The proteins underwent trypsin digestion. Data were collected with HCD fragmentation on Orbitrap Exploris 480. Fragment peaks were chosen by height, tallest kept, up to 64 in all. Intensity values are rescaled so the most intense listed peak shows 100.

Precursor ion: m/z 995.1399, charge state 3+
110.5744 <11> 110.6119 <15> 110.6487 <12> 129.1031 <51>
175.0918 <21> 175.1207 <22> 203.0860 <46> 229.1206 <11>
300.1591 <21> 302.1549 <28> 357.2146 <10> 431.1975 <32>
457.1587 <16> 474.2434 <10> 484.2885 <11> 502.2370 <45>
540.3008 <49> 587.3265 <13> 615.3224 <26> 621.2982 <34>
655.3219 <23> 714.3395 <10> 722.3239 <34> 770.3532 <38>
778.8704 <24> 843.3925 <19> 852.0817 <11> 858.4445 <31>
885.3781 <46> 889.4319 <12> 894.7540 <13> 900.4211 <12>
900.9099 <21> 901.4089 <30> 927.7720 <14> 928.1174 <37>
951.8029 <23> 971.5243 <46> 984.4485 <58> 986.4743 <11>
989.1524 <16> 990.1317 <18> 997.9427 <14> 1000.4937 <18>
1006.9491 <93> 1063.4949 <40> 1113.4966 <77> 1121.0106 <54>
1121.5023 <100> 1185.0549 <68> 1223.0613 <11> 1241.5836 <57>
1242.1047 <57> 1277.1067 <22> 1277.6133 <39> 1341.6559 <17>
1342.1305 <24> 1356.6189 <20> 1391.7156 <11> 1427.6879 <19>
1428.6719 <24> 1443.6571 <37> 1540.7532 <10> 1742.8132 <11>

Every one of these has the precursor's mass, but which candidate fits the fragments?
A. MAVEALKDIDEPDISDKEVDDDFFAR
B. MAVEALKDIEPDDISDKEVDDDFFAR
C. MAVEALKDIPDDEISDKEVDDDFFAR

Answer: C (MAVEALKDIPDDEISDKEVDDDFFAR). Matched fragment ions of the b and y series: 30 for A, 30 for B and 32 for C.

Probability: 0.99
Annotated peaks: {"175.0918": "a2", "175.1207": "y1", "203.0860": "b2", "229.1206": "internal VE", "300.1591": "internal AVE", "302.1549": "b3", "357.2146": "internal LKD", "431.1975": "b4", "457.1587": "internal PDDE", "474.2434": "a5", "502.2370": "b5", "540.3008": "y4", "587.3265": "a6", "615.3224": "b6", "621.2982": "y10++", "655.3219": "y5", "714.3395": "b13++", "722.3239": "y12++", "770.3532": "y6", "778.8704": "y13++", "843.3925": "y14++", "858.4445": "b8", "885.3781": "y7", "894.7540": "y23+++", "900.9099": "y15++", "901.4089": "y15++ M+1", "971.5243": "b9", "984.4485": "y8", "989.1524": "prec-H2O+++", "997.9427": "y17-H2O++", "1000.4937": "b18++", "1006.9491": "y17++", "1063.4949": "y18++", "1113.4966": "y9", "1121.0106": "y19++", "1185.0549": "y20++", "1241.5836": "y10", "1277.1067": "y22++", "1277.6133": "y22++ M+1", "1341.6559": "y23++", "1356.6189": "y11", "1427.6879": "b13", "1443.6571": "y12", "1540.7532": "b14", "1742.8132": "b16"}